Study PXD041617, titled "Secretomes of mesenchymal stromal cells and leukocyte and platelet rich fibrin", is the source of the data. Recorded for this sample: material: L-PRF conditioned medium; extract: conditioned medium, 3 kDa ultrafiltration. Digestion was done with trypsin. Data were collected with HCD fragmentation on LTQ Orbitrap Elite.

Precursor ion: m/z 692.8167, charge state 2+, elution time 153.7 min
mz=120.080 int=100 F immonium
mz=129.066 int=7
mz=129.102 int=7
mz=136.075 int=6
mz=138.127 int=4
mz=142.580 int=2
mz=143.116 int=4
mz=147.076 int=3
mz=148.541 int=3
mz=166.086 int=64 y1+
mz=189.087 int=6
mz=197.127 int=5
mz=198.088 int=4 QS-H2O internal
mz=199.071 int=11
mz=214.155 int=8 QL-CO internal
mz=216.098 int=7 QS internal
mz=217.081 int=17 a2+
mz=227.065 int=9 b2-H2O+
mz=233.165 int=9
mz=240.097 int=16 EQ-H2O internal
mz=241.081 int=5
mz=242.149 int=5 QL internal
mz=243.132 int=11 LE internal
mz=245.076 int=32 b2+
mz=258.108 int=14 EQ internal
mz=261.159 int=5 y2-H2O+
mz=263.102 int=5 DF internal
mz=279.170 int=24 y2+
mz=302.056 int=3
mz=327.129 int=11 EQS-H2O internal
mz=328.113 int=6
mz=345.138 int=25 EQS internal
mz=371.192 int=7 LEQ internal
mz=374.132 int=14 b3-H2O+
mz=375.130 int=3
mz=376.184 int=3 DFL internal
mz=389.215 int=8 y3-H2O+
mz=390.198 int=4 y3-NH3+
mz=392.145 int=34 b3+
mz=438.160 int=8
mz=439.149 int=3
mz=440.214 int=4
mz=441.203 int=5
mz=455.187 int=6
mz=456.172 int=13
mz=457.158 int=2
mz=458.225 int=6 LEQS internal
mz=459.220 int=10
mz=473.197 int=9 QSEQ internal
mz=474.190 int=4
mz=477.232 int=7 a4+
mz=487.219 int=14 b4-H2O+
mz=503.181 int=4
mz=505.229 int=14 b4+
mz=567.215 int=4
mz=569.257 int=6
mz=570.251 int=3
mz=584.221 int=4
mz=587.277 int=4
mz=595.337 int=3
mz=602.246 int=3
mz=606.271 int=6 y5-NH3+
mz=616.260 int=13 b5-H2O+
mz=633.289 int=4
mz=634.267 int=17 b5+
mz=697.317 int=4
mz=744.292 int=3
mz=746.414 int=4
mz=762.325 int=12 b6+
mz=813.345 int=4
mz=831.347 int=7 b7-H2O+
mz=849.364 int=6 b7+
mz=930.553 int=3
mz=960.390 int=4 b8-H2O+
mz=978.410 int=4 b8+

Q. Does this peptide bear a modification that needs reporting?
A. No, none.

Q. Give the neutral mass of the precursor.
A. Computed: 1383.619 Da. Method: (m/z − 1.00728) × 2.

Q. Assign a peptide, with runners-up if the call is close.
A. EDFLEQSEQLF [almost certain, 99%]